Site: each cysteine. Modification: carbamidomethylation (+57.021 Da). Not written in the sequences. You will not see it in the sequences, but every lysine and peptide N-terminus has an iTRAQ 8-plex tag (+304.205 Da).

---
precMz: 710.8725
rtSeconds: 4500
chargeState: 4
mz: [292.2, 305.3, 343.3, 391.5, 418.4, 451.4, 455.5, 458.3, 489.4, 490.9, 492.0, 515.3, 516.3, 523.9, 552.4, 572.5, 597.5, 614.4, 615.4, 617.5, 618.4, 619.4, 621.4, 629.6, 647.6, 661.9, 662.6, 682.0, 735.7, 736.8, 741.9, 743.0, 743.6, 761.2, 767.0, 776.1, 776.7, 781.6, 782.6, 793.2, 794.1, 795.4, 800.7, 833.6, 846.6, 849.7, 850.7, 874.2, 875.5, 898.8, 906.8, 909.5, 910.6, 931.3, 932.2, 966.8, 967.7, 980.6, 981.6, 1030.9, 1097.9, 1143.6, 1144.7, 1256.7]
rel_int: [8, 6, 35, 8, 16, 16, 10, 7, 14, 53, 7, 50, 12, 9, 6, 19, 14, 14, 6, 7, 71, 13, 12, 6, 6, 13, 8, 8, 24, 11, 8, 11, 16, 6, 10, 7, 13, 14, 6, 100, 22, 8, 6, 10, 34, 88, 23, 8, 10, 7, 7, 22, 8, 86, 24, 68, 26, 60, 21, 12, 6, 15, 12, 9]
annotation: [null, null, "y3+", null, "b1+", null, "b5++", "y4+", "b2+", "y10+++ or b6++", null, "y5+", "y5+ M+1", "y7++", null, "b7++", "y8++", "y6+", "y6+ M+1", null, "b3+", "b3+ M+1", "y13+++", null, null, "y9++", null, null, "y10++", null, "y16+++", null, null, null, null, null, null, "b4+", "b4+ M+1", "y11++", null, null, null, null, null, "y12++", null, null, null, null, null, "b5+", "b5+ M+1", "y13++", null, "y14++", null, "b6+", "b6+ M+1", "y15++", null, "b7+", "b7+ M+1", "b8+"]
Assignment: LAEYQAYIDFEM[+15.9949]KVGDPAR
Reliability: confident, 99%
Also possible: n/a
Explained intensity: 72%; Bonds covered: 16 of 18; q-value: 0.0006; Protein: Spliceosome associated factor 3, U4/U6 recycling protein (Sart3, D3ZAS8); Observed mass: 2839.461 Da; Residues the ladder does not order: P17-R19

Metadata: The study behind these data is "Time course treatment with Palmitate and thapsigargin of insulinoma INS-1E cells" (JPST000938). Organism of origin: Rattus rattus. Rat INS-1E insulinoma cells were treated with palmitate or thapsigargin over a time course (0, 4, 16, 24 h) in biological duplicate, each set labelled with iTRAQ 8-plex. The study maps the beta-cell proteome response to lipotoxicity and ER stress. Sample conditions: material: INS-1E insulinoma cells; strain: INS-1E. Proteolysis was carried out with trypsin. MS instrument: LTQ Orbitrap Velos | fragmentation: CID. Expect fragment mass errors of up to 0.5 m/z.